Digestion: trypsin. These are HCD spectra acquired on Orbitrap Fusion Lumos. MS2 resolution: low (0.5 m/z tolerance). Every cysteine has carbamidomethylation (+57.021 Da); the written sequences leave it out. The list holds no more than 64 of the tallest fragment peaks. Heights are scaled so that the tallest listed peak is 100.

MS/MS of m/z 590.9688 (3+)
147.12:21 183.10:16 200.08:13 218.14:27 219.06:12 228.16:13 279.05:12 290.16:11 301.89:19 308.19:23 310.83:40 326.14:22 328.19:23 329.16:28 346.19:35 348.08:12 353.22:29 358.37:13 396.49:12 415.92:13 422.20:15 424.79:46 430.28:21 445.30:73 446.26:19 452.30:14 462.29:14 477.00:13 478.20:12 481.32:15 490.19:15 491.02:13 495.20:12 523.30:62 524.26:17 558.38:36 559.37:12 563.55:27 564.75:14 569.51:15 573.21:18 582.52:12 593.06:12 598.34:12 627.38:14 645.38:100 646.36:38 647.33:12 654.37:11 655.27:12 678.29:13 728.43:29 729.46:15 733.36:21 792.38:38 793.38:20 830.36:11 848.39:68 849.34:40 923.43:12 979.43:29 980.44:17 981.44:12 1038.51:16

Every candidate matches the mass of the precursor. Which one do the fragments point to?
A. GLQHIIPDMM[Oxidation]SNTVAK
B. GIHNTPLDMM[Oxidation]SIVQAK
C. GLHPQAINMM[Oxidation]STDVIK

B, that is, GIHNTPLDMM[Oxidation]SIVQAK. Totals of matched b and y ions: 3 for A, 21 for B and 5 for C.

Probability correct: 0.99
What each peak is: y1 147.12 | y2 218.14 | b3-H2O 290.16 | b3 308.19 | b6++ 310.83 | y3-H2O 328.19 | y3-NH3 329.16 | y3 346.19 | b4 422.20 | b8++ 424.79 | y4 445.30 | y4 isotope 446.26 | y8++ 462.29 | b9-H2O++ 481.32 | b9++ 490.19 | b5 523.30 | b5 isotope 524.26 | y5 558.38 | y5 isotope 559.37 | b11-H2O++ 598.34 | y6-H2O 627.38 | y6 645.38 | y6 isotope 646.36 | b7 733.36 | y7 792.38 | y7 isotope 793.38 | b8-H2O 830.36 | b8 848.39 | b8 isotope 849.34 | y8 923.43 | b9 979.43 | b9 isotope 980.44 | y9 1038.51